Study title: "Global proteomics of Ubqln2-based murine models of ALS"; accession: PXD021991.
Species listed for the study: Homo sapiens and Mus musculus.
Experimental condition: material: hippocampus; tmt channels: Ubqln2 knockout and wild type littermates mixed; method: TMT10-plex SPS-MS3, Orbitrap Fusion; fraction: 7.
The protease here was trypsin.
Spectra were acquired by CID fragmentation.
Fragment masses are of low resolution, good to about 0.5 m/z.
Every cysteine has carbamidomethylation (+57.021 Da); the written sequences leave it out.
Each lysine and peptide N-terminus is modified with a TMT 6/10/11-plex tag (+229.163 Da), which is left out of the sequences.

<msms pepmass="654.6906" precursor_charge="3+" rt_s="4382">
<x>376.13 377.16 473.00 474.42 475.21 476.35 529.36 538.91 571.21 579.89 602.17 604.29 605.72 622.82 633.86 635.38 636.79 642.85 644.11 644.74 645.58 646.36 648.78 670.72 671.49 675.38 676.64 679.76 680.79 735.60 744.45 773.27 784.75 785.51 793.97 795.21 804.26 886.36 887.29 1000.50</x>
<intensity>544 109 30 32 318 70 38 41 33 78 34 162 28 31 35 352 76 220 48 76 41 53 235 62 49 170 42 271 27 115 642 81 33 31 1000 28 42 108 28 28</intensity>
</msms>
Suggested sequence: NQDSVINGTEAEVK, firm
Theoretical neutral mass: 1961.0471 Da
Matched intensity: 74%
Bond coverage: 8 of 13
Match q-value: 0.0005
Neutral mass: 1961.050 Da
Fragment ions:
y1 376.13
y1 isotope 377.16
y2 475.21
y2 isotope 476.35
b8++ 529.36
y8++ 538.91
y3 604.29
b10-H2O++ 635.38
prec-H2O+++ 648.78
b11-H2O++ 670.72
y4 675.38
b12++ 744.45
b5 773.27
b13-H2O++ 784.75
b13++ 793.97
b6 886.36
b6 isotope 887.29
b7 1000.50